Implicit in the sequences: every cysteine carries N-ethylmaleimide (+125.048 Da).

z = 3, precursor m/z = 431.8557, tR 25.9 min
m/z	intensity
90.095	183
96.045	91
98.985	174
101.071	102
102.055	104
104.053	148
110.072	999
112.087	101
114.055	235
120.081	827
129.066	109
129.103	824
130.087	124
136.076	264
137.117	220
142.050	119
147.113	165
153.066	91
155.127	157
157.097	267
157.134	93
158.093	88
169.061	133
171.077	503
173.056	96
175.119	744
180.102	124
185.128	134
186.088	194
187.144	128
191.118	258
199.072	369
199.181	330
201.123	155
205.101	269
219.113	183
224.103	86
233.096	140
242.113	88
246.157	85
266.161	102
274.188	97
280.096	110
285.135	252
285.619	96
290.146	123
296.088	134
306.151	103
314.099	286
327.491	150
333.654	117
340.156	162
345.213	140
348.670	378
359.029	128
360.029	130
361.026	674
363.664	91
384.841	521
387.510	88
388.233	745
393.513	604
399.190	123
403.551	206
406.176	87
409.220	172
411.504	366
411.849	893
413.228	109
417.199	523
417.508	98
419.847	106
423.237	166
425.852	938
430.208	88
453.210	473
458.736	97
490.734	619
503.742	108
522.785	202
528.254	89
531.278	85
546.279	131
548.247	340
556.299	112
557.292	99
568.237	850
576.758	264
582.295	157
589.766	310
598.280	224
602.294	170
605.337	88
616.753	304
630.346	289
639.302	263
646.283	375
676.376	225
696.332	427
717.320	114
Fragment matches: 175.119 is y1, 290.146 is y2, 453.210 is y3, 568.237 is y4, 696.332 is y5, 348.670 is y5²⁺, 417.199 is y6²⁺, 490.734 is y7²⁺, 327.491 is y7³⁺, 548.247 is y8²⁺, 576.758 is y9²⁺, 384.841 is y9³⁺, 142.050 is b1, 199.072 is b2, 314.099 is b3, 363.664 is b6²⁺, 158.093 is y1-NH3, 340.156 is y5-NH3²⁺, 296.088 is b3-H2O, 114.055 is a1, 171.077 is a2, 425.852 is precursor-H2O³⁺, 413.228 is internal FHK, 528.254 is internal DFHK, 110.072 is imm(H), 112.087 is imm(R-NH3), 120.081 is imm(F), 136.076 is imm(Y)
Proposed peptide: [+26.0157]-DGDFHKDYDR
Assignment confidence: 0.80
Runners-up: anything else 0.20
Precursor neutral mass: 1292.545 Da

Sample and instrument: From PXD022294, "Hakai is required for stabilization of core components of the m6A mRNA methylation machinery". The specimen is from Drosophila melanogaster. Enzyme used for proteolysis: trypsin. Tandem mass spectra were obtained on Q Exactive Plus by means of HCD fragmentation.